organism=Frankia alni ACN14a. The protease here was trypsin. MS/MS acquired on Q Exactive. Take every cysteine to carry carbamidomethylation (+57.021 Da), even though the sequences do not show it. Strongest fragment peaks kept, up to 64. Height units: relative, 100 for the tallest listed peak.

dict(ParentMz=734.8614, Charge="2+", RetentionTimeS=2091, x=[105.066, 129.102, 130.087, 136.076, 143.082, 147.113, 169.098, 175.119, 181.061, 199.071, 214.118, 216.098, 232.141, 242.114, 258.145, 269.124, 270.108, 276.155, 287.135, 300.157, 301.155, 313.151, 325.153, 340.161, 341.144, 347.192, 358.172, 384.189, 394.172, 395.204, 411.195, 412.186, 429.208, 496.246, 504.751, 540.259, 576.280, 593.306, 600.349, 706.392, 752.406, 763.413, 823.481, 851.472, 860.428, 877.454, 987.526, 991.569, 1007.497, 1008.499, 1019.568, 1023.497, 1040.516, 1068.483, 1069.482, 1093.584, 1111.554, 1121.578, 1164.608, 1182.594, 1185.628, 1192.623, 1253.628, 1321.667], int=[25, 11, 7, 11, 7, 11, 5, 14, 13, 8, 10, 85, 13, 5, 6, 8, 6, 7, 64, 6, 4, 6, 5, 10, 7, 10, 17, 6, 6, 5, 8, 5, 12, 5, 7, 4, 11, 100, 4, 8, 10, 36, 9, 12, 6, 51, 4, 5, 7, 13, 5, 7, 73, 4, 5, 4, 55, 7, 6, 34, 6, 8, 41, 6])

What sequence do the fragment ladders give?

Precursor record: m/z 734.8614 | charge 2+ | neutral mass 1467.708 Da.

y-ion series, C-terminus onward, starting at 19.018 (water plus a proton):
y1 175.119: +156.101 = R
y2 232.141: +57.022 = G
y3 395.204: +163.063 = Y
y5 593.306: +198.102 = possibly P + T (order not shown)
y6 706.392: +113.086 = L/I
y7 763.413: +57.021 = G
y8 877.454: +114.041 = N
y9 1040.516: +163.062 = Y
y10 1111.554: +71.038 = A
y11 1182.594: +71.040 = A
y12 1253.628: +71.034 = A
From the end of the y ladder to the whole peptide (MH+): 215.09 = possibly N + T, or Q + S (order not shown)

b series from the N-terminal end, starting value H+ (1.007):
b2 216.098: +215.091 = possibly N + T, or Q + S (order not shown)
b3 287.135: +71.037 = A
b4 358.172: +71.037 = A
b5 429.208: +71.036 = A

From these steps alone: [gap 215.091]AAAYNGL[gap 198.102]YGR. I and L are not distinguished.

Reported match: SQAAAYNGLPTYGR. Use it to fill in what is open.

The gap of 215.091 is SQ, calculated 215.091.
The gap of 198.102 is PT, calculated 198.100.
Peptide mass: 1467.711 Da (calculated).

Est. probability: 0.99
Marked peaks:
y5 593.306
b2 216.098
y9 1040.516
b3 287.135
y10 1111.554
y8 877.454
y12 1253.628
y7 763.413
y11 1182.594
b4 358.172
y1 175.119
y2 232.141
b5 429.208
Imm-Y 136.076
y5-NH3 576.280
int. AAA 214.118
b4-H2O 340.161
b5-H2O 411.195
b2-NH3 199.071
y6 706.392
b3-H2O 269.124
y9-NH3 1023.497
int. AA 143.082
b4-NH3 341.144
y8-NH3 860.428
b3-NH3 270.108
y3 395.204
b5-NH3 412.186